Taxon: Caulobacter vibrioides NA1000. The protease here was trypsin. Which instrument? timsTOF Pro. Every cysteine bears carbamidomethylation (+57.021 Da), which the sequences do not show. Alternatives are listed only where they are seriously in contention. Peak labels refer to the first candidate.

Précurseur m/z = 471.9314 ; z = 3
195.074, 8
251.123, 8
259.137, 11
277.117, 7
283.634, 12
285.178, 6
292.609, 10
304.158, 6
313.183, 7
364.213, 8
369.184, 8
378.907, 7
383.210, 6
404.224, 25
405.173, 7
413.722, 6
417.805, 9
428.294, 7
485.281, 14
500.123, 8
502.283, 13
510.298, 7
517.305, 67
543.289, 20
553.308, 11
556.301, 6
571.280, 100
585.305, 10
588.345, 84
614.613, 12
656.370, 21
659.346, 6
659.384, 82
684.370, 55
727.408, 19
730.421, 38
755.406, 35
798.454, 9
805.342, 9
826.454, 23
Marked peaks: 404.224 (y3) | 517.305 (y4) | 588.345 (y5) | 659.384 (y6) | 730.421 (y7) | 571.280 (b5) | 684.370 (b6) | 755.406 (b7) | 826.454 (b8) | 413.722 (b8++) | 259.137 (y2-NH3) | 543.289 (a5) | 656.370 (a6) | 727.408 (a7)
Best hit: GRIDEIAAALQTR
Est. probability: 99%
Alternative assignments: n/a
Modified residues: none
Theoretical neutral mass: 1412.7736 Da
Precursor mass error: -0.9 ppm
Intensity explained: 73%
Bond coverage: 6 of 12
Source protein: Polar localization protein TipN (tipN, A0A0H3C899)
Species: Caulobacter vibrioides